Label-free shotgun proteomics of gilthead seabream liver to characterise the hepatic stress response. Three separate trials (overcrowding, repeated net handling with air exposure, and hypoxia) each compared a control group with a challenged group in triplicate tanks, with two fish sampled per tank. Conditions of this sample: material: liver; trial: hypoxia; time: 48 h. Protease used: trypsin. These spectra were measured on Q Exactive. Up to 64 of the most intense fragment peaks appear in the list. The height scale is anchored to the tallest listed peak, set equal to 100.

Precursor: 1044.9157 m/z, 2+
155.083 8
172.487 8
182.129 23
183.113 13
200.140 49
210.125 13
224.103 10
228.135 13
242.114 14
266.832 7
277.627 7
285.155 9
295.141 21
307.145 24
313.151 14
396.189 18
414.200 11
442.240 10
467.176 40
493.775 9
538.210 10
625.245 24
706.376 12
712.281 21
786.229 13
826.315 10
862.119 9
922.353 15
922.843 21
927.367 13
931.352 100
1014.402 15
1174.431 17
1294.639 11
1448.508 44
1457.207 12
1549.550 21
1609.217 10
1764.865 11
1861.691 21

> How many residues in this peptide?
Number of residues: 20.

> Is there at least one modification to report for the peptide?
Yes, this peptide carries carbamidomethylation on C10, carbamidomethylation on C11, carbamidomethylation on C18 and carbamidomethylation on C19.

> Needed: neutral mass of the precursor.
Take the m/z, subtract 1.00728, multiply what remains by 2, and you get 2087.817 Da.

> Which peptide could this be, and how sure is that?
QVPGSATGGC[+57.0215]C[+57.0215]STNSSAC[+57.0215]C[+57.0215]K (very strong, 99%)

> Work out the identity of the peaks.
155.083 [internal-PG] | 200.140 [a(2)] | 210.125 [b(2)-H2O] | 224.103 [internal-PGS-H2O] | 228.135 [b(2)] | 242.114 [internal-PGS] | 307.145 [y(2)] | 313.151 [internal-PGSA] | 414.200 [internal-PGSAT] | 467.176 [y(3)] | 538.210 [y(4)] | 625.245 [y(5)] | 712.281 [y(6)] | 826.315 [y(7)] | 922.353 [y(18)-H2O^2+] | 922.843 [y(18)-NH3^2+] | 927.367 [y(8)] | 931.352 [y(18)^2+] | 1014.402 [y(9)] | 1174.431 [y(10)] | 1448.508 [y(13)] | 1549.550 [y(14)] | 1861.691 [y(18)]

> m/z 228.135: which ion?
Identity of m/z 228.135: b(2) - the first 2 residues (QV), charge 1+.

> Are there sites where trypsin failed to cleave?
None.

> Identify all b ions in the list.
b2.

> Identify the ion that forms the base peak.
Assignment for m/z 931.352: y(18)^2+, i.e. the last 18 residues (PGSATGGCCSTNSSACCK), charge 2+.